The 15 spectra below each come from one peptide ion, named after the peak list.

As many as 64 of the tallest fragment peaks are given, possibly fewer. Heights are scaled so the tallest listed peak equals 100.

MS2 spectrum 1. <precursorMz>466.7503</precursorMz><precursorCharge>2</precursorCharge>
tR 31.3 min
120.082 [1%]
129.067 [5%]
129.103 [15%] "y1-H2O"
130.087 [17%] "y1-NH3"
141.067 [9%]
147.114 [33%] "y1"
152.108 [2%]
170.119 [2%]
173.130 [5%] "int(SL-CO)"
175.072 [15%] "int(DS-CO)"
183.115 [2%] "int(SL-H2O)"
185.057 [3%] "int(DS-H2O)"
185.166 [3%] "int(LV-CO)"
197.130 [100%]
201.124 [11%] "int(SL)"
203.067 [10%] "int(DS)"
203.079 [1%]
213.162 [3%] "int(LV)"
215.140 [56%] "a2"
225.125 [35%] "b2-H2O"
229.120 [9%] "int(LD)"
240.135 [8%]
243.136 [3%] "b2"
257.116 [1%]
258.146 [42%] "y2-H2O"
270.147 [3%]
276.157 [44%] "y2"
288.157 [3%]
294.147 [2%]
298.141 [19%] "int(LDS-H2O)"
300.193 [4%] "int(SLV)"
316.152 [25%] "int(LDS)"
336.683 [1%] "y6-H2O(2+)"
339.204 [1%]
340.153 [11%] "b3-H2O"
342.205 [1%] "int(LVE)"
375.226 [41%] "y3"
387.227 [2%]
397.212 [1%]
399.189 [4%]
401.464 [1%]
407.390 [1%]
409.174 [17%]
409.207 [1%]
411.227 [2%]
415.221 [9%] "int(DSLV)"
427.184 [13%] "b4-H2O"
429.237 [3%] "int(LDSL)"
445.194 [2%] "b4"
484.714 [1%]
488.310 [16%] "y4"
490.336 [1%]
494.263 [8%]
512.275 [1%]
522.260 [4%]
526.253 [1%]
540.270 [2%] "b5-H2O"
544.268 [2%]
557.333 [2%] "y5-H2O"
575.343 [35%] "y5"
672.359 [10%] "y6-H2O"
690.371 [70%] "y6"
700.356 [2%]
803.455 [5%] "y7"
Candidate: ELDSLVEK (0.99)

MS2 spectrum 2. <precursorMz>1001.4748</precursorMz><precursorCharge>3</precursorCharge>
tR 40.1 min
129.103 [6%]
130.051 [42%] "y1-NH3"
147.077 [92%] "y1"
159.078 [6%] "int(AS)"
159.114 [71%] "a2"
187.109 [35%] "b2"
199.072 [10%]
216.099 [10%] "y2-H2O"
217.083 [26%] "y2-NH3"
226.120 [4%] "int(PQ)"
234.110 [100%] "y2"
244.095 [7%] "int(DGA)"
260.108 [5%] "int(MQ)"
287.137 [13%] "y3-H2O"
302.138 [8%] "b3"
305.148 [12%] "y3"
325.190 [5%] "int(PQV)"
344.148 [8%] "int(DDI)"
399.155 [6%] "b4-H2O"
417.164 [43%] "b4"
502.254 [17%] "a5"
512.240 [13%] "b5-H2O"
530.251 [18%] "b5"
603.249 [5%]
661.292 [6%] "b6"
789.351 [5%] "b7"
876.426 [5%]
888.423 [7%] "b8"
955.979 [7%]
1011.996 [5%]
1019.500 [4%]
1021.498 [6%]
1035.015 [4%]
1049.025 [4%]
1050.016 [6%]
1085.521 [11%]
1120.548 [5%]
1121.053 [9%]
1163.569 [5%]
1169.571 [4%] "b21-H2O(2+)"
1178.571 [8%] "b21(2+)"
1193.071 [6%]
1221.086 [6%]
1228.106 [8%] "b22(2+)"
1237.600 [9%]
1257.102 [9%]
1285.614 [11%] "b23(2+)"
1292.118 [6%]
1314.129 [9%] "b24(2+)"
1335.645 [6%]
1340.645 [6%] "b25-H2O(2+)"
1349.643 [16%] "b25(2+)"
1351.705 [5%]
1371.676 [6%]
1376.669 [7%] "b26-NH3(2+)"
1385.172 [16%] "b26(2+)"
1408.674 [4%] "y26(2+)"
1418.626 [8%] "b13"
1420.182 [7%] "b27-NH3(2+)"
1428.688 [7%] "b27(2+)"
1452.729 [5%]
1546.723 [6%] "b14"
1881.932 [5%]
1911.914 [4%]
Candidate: SVDDIMQVDDKGDKPKPQVMEVDGAASQ (0.99)

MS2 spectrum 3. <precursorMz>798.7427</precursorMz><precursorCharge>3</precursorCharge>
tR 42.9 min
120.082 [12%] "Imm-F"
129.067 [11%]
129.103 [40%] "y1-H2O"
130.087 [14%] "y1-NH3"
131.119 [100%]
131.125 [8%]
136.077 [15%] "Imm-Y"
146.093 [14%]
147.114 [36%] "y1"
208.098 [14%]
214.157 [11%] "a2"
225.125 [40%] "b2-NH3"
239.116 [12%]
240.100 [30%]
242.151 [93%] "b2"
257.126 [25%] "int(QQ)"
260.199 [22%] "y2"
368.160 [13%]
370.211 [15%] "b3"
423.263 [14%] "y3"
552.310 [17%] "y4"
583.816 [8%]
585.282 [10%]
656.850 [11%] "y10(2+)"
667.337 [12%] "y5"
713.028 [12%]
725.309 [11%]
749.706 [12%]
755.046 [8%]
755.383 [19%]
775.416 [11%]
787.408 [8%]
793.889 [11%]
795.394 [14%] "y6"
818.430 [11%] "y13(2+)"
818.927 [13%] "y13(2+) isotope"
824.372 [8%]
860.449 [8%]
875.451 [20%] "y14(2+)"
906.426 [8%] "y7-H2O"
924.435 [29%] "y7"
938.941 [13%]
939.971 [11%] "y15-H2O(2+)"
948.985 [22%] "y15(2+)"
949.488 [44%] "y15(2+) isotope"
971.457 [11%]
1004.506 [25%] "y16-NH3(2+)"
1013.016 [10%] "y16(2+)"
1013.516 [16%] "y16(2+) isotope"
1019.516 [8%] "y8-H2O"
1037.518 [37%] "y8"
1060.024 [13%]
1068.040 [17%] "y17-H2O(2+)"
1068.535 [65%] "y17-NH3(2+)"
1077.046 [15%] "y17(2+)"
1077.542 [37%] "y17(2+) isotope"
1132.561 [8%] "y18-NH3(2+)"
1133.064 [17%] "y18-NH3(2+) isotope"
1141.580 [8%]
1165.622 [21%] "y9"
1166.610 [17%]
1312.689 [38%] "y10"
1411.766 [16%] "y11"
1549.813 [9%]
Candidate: LQQQFNSHVFKLEQDEYIK (0.99)

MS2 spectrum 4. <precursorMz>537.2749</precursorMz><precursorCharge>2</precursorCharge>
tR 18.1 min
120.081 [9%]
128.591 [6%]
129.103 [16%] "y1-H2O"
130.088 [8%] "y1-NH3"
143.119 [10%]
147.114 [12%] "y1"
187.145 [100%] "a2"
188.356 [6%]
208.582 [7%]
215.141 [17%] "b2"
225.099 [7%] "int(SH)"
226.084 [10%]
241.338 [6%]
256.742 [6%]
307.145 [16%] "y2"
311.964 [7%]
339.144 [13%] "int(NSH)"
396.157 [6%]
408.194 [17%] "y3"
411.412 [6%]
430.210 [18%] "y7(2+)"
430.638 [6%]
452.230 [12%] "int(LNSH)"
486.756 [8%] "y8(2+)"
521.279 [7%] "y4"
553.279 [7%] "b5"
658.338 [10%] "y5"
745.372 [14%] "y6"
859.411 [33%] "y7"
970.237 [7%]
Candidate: TLNSHITC[Carbamidomethyl]K (0.99)

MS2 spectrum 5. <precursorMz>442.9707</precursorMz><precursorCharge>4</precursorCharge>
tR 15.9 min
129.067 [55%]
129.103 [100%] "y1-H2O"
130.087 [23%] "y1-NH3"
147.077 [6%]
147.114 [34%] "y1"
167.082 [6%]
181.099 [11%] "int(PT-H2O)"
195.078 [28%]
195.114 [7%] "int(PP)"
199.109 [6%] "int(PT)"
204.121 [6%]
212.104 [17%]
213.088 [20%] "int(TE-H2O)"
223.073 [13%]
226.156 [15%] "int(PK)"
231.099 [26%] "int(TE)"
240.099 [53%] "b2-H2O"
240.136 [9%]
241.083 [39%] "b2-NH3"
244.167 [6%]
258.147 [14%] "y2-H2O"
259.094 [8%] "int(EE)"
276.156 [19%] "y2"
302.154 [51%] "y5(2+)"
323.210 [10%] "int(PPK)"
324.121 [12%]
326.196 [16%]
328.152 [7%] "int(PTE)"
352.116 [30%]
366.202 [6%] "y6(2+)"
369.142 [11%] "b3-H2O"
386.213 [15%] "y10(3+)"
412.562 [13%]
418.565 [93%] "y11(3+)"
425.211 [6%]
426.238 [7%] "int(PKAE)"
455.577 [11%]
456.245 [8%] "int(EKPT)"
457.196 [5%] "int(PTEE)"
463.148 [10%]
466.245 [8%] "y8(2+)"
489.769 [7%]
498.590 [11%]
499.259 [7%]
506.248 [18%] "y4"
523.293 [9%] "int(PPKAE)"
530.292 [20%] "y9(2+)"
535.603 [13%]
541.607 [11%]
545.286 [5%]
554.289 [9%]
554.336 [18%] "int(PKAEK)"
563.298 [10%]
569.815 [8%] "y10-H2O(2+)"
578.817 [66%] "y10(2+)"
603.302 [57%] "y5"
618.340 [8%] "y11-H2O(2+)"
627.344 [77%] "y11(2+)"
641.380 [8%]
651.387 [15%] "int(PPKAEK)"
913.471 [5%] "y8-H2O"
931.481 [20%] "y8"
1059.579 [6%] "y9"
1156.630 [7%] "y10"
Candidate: EQEEPPKAEKPTEEK (0.99)

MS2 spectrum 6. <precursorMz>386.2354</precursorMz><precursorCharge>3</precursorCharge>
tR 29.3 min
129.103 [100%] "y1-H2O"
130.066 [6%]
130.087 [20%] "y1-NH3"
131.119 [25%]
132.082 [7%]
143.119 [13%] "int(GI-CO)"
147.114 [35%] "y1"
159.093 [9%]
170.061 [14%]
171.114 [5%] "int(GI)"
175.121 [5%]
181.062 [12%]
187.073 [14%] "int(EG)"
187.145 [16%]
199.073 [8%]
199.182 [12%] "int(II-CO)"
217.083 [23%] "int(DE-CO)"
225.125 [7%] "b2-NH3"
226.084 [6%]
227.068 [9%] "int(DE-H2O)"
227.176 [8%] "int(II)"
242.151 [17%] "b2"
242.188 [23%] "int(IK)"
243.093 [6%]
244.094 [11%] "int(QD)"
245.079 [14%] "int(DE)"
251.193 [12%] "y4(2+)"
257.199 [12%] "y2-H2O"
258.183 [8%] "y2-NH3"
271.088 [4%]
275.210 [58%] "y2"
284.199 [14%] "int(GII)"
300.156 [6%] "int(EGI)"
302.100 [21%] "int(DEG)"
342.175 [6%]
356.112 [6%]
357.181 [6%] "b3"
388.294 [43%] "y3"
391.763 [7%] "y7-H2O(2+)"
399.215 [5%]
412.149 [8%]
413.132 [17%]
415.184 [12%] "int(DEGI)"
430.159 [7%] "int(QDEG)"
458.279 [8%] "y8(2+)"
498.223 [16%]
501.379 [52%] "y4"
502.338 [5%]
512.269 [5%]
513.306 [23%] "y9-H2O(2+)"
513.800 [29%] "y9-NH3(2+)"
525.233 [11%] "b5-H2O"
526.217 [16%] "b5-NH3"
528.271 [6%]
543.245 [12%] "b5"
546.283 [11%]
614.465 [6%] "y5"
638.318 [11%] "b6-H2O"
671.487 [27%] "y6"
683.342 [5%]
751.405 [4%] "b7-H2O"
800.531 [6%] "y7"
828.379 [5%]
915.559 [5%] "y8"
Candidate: IQDEGIIIKK (0.98)

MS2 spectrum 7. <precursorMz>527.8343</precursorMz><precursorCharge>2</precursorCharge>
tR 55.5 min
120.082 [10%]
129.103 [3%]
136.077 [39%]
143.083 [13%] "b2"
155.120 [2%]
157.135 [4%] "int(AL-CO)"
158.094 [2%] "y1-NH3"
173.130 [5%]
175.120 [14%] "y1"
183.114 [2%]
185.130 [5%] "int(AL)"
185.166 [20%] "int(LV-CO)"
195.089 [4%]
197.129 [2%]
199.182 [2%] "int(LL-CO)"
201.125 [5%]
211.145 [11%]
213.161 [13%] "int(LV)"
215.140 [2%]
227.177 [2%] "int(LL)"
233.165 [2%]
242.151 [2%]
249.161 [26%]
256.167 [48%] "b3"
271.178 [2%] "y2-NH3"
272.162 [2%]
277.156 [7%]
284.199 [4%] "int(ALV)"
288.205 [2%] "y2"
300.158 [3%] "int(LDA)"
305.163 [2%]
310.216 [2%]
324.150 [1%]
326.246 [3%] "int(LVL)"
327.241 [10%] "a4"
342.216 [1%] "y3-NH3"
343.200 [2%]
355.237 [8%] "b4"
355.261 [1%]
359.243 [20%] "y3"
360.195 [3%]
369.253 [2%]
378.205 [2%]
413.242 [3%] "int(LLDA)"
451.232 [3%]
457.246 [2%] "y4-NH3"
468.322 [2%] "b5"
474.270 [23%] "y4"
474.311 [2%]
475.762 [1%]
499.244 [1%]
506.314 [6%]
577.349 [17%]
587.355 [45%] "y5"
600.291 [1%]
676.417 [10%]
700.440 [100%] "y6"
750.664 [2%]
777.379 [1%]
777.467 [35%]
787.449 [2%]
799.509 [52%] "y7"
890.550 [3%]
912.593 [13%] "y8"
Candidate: AALVLLDAIR (0.99)

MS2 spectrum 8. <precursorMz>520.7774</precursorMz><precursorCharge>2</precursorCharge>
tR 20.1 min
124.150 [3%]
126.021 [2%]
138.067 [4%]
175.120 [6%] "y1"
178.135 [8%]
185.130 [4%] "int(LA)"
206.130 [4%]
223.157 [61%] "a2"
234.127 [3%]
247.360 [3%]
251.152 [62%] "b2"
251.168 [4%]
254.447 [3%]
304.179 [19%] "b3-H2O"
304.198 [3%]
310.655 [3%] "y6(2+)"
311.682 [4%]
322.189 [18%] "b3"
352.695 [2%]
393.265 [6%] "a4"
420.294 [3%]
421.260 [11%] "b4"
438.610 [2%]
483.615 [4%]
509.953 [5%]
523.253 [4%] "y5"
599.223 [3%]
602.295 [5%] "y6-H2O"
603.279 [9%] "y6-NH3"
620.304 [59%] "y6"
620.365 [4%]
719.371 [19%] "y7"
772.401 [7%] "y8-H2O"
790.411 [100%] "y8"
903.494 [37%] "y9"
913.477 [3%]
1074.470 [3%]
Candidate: HLAVPSSSSR (0.99)

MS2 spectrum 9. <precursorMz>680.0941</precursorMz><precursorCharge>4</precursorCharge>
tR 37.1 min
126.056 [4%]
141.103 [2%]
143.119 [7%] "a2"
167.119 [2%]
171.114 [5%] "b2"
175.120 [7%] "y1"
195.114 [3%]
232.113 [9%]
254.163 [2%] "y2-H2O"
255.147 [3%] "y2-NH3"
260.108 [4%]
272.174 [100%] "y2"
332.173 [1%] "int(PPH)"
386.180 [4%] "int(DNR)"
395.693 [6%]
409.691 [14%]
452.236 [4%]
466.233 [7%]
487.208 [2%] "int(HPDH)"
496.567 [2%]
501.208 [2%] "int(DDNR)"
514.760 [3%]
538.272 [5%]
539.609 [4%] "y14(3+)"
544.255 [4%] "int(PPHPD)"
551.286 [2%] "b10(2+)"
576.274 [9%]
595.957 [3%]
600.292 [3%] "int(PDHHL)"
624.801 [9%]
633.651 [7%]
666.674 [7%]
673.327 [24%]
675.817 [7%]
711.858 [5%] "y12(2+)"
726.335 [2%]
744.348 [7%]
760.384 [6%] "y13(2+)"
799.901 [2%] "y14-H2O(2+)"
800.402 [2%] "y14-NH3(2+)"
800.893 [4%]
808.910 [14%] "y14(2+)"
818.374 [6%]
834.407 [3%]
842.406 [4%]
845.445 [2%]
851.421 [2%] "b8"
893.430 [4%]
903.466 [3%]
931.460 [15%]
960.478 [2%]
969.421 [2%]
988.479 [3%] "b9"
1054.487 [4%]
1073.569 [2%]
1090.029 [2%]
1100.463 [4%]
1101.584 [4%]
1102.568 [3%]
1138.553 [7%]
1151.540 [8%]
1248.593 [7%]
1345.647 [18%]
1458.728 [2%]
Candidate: VAPPHPDHHLPPPPDILDDNRDPR (0.90)

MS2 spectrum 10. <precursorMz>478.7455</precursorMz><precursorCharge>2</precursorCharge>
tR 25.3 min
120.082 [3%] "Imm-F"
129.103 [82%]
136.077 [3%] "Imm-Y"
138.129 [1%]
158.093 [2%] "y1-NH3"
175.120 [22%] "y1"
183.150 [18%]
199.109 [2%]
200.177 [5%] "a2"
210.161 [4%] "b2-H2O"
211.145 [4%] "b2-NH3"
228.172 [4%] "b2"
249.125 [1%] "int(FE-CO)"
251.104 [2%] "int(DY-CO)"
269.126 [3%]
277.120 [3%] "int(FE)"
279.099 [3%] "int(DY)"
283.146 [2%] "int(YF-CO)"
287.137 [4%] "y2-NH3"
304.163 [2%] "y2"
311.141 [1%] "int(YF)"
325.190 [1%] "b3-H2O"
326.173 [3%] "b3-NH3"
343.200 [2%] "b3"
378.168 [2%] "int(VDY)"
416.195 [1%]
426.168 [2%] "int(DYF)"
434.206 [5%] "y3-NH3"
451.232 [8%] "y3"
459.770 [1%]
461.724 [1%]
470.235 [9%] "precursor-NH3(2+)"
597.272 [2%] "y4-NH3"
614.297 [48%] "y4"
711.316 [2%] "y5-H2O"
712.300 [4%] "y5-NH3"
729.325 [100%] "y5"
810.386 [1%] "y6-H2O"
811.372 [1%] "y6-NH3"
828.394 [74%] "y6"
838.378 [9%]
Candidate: KVDYFER (0.99)

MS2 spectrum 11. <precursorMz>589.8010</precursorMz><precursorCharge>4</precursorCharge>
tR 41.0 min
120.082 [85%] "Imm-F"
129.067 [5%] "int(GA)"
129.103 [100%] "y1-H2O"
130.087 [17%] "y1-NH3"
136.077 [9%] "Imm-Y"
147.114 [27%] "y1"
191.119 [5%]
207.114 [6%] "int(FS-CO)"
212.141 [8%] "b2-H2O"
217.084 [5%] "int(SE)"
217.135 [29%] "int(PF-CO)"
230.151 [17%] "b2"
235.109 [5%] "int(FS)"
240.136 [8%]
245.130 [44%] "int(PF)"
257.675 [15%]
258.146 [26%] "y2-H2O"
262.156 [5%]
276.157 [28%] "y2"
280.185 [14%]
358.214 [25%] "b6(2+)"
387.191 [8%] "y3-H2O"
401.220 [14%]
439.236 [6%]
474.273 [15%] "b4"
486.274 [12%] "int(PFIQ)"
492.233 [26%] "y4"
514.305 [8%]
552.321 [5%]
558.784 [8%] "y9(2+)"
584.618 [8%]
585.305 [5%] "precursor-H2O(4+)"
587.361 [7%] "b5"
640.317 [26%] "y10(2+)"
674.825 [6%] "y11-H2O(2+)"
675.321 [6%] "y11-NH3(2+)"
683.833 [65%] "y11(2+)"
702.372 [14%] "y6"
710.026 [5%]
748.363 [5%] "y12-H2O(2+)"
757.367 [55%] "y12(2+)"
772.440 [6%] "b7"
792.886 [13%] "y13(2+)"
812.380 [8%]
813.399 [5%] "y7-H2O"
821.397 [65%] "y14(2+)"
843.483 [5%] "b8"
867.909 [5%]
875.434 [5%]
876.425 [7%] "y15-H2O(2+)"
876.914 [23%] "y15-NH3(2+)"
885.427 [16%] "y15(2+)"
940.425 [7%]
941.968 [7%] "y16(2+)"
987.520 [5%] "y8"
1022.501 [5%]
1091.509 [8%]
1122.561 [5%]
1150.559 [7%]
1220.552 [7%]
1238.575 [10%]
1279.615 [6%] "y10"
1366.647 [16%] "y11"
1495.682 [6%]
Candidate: TKPFIQGAFSYEREPISEEK (0.99)

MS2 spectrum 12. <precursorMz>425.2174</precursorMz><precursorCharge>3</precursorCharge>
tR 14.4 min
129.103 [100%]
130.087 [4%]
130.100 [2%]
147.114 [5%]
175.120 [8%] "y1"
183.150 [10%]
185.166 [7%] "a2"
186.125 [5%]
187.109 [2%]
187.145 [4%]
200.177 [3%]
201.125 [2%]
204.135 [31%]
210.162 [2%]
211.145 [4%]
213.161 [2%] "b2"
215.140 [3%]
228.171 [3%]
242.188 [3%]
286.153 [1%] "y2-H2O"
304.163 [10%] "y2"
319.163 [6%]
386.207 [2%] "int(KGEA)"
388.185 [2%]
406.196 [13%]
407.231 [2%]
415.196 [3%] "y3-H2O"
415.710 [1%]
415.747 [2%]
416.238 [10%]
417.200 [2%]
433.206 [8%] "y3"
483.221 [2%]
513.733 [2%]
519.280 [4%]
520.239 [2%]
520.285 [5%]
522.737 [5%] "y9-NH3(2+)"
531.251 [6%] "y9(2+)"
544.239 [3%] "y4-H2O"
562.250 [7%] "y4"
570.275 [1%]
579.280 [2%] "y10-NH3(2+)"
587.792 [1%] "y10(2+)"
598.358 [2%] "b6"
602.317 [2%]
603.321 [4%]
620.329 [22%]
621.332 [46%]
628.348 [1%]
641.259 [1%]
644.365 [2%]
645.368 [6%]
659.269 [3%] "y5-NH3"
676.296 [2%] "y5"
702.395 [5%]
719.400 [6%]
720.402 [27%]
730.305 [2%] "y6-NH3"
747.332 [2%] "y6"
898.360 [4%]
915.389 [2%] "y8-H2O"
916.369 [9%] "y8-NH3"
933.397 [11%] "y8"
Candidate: VLKGEANEEER (0.99)

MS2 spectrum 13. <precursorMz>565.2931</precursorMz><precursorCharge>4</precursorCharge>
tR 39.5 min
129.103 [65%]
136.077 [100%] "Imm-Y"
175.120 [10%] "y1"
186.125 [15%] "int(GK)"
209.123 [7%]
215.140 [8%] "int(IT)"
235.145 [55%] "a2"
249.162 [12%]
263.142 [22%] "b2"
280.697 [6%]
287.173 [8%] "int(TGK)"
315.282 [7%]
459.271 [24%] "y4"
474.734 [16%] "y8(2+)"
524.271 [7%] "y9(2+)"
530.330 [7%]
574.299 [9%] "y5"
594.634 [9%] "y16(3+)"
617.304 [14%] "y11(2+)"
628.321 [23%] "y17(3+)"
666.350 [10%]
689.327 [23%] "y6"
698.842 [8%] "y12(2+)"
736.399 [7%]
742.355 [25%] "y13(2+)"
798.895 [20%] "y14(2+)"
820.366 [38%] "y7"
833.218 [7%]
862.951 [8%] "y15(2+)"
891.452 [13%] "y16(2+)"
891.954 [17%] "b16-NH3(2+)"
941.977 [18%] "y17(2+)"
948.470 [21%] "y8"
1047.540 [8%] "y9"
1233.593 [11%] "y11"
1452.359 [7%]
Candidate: VYITGKLSYGEVKMDDGQVR (0.99)

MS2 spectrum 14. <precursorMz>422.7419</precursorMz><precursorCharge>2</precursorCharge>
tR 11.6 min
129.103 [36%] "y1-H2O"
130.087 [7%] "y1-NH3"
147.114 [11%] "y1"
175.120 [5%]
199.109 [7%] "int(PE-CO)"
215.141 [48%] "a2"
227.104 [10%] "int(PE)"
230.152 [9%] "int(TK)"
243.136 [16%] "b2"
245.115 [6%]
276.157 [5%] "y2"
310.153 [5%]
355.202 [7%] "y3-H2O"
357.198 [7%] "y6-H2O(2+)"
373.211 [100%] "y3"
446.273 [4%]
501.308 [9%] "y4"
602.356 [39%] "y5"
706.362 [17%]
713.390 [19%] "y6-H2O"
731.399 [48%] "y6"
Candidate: IETKPEK (0.99)

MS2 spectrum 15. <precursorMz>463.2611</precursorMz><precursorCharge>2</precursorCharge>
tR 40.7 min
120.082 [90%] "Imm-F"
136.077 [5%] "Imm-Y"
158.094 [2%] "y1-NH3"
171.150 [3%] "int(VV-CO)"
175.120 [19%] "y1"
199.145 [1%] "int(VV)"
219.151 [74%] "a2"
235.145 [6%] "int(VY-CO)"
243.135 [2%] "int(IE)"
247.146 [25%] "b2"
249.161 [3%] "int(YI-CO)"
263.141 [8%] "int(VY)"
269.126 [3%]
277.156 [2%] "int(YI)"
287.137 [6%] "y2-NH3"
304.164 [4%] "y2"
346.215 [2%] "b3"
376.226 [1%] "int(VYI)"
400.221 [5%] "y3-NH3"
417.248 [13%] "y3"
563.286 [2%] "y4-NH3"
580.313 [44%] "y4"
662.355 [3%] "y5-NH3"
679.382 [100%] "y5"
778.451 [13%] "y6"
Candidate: FVVYIER (0.99)

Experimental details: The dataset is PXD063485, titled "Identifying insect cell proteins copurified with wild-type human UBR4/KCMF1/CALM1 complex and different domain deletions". Sample origin: Trichoplusia ni. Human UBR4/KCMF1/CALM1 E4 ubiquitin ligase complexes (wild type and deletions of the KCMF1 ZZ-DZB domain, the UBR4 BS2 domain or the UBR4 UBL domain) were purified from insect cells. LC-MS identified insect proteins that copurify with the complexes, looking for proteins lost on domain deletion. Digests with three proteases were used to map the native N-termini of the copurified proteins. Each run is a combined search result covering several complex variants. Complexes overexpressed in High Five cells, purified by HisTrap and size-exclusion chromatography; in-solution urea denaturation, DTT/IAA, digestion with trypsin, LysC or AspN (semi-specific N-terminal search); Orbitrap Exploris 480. The sample: strain: High Five cells; material: purified recombinant human UBR4/KCMF1/CALM1 complex with copurified insect proteins; extract: HisTrap affinity and size-exclusion purification. Digested with trypsin. Run on Orbitrap Exploris 480, fragmented with HCD.